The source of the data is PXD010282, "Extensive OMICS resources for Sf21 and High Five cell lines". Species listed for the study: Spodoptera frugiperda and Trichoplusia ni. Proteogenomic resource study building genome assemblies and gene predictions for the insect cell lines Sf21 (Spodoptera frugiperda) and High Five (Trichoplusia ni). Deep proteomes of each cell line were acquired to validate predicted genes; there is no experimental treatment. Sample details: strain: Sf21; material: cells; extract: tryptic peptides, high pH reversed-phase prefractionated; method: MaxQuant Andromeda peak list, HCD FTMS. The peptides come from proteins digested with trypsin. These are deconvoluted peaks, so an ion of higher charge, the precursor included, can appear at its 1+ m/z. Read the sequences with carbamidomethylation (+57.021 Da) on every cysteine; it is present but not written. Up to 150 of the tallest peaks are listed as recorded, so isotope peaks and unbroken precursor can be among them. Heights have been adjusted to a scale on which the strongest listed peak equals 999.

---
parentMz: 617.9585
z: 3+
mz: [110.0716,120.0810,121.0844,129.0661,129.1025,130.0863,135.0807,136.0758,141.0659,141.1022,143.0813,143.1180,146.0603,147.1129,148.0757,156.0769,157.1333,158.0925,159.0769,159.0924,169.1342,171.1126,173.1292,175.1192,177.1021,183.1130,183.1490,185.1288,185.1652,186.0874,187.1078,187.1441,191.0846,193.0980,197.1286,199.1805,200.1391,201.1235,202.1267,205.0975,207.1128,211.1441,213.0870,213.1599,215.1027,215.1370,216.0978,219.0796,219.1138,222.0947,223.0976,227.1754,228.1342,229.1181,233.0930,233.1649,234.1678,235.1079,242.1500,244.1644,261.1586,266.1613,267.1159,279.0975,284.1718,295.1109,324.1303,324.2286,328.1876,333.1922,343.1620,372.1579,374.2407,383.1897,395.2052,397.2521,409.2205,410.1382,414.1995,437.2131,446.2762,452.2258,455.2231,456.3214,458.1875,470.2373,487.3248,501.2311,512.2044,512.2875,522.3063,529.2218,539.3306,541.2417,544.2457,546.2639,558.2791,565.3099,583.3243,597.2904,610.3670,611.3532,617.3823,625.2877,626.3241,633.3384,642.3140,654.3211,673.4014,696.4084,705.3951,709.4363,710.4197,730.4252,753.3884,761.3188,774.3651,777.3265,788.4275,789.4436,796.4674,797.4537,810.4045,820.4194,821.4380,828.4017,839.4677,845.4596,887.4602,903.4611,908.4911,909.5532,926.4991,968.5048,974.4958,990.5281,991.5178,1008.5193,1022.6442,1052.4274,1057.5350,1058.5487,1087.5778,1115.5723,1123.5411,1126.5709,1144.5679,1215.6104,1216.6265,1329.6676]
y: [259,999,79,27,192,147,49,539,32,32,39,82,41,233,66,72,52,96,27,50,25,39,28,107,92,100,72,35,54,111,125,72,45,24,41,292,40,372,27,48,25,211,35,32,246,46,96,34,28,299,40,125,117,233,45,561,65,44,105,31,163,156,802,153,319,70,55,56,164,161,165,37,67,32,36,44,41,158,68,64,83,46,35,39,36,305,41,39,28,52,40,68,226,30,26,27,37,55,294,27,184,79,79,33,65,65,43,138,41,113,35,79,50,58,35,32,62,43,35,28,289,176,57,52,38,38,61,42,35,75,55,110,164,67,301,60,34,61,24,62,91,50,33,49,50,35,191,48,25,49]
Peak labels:
m/z 147.1129: y(1)
m/z 284.1718: y(2)
m/z 207.1128: y(3)^2
m/z 470.2373: y(4)
m/z 583.3243: y(5)
m/z 696.4084: y(6)
m/z 797.4537: y(7)
m/z 926.4991: y(8)
m/z 1057.5350: y(9)
m/z 1144.5679: y(10)
m/z 1215.6104: y(11)
m/z 1329.6676: y(12)
m/z 295.1109: b(2)
m/z 410.1382: b(3)
m/z 129.1025: y(1)-H2O
m/z 130.0863: y(1)-NH3
m/z 266.1613: y(2)-H2O
m/z 395.2052: y(3)-H2O
m/z 452.2258: y(4)-H2O
m/z 565.3099: y(5)-H2O
m/z 908.4911: y(8)-H2O
m/z 1126.5709: y(10)-H2O
m/z 777.3265: b(7)-H2O
m/z 267.1159: a(2)
m/z 324.1303: GEH internal
m/z 343.1620: DLN internal
m/z 414.1995: DLNA internal
m/z 437.2131: LGEH internal
m/z 110.0716: Imm-H
m/z 136.0758: Imm-Y
Call: MYDLNASMETILGEHK
How sure: very strong
Calculated mass: 1850.8543 Da
Cleavages seen: 14 of 15
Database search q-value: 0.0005
From protein: Mitotic checkpoint protein BUB3 (LOC118272682, A0A2H1V339)
Taxon: Spodoptera frugiperda
Observed mass: 1850.854 Da
Order not shown by the fragments: M1-Y2